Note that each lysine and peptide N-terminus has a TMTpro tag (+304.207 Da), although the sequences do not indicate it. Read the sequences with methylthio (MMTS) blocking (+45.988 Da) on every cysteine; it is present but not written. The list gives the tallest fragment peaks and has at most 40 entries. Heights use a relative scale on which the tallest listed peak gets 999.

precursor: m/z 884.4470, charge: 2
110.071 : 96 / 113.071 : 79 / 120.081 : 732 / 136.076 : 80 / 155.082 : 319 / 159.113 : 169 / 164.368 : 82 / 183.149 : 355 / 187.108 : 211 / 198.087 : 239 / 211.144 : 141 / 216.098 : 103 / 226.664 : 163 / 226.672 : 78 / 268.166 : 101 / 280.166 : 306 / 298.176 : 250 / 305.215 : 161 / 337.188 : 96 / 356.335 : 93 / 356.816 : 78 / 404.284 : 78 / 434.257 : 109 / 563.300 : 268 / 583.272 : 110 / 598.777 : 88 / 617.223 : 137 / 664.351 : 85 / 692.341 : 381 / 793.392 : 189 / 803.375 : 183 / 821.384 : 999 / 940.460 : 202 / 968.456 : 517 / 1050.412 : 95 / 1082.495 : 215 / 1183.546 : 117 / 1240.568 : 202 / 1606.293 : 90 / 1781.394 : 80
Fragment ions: [(434.257, "b1"), (563.300, "b2"), (692.341, "b3"), (821.384, "b4"), (968.456, "b5"), (1082.495, "b6"), (1183.546, "b7"), (1240.568, "b8"), (803.375, "b4-H2O"), (664.351, "a3"), (793.392, "a4"), (940.460, "a5"), (155.082, "internal GP"), (159.113, "internal SV-CO"), (183.149, "internal PL-CO"), (187.108, "internal SV"), (198.087, "internal NT-H2O"), (211.144, "internal PL"), (216.098, "internal NT"), (268.166, "internal GPL"), (280.166, "internal PLS-H2O"), (298.176, "internal PLS"), (120.081, "imm F"), (305.215, "intact tag")]
Best hit: EEEEFNTGPLSVL
Confidence: 99%
Runners-up: none
Modified residues: only the fixed ones
Explained intensity: 81%
Bonds covered: 8 of 12
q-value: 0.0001
Species: Homo sapiens
Observed mass: 1766.879 Da
Stretches of unproven order: P9-L13

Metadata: The material is from Homo sapiens. Conditions of this sample: strain: LNCaP; material: nuclear lysate. Proteins were digested with trypsin. Data were collected with HCD fragmentation on Orbitrap Exploris 480.